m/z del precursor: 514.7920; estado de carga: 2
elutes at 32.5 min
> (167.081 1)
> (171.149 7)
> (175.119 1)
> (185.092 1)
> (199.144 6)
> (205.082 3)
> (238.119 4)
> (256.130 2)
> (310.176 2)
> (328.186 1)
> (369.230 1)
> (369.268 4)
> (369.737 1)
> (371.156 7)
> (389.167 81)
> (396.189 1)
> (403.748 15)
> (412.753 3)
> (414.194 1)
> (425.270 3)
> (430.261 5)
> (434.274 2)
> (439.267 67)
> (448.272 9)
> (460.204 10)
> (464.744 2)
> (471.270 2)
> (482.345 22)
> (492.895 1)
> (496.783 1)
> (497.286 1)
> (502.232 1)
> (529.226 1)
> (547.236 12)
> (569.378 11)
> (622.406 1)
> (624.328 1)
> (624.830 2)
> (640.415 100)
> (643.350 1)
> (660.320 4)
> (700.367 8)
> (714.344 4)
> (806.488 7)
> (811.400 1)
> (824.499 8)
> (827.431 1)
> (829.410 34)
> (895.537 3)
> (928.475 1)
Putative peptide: RVIISAPSAD [near certain]
Modifications: none
Calculated mass: 1027.5662 Da
Error: +3.1 ppm
Bond coverage: 6 of 9
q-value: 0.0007
Taxon: Homo sapiens
Measured neutral mass: 1027.569 Da
Fragment ions: 205.082 -> y2 | 389.167 -> y4 | 460.204 -> y5 | 547.236 -> y6 | 660.320 -> y7 | 482.345 -> b4 | 569.378 -> b5 | 640.415 -> b6 | 824.499 -> b8 | 412.753 -> b8^2 | 895.537 -> b9 | 448.272 -> b9^2 | 371.156 -> y4-H2O | 529.226 -> y6-H2O | 622.406 -> b6-H2O | 806.488 -> b8-H2O | 403.748 -> b8-H2O^2 | 439.267 -> b9-H2O^2 | 167.081 -> int(PS-H2O) | 185.092 -> int(PS) | 238.119 -> int(SAP-H2O) | 256.130 -> int(SAP)

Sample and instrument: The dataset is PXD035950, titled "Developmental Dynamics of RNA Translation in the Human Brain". The sample analysed here came from Homo sapiens. Recorded for this sample: material: cerebral cortex; time: adult. Proteins were cut into peptides with trypsin. The fragmentation method was CID, and the measurements were made on LTQ Orbitrap Velos.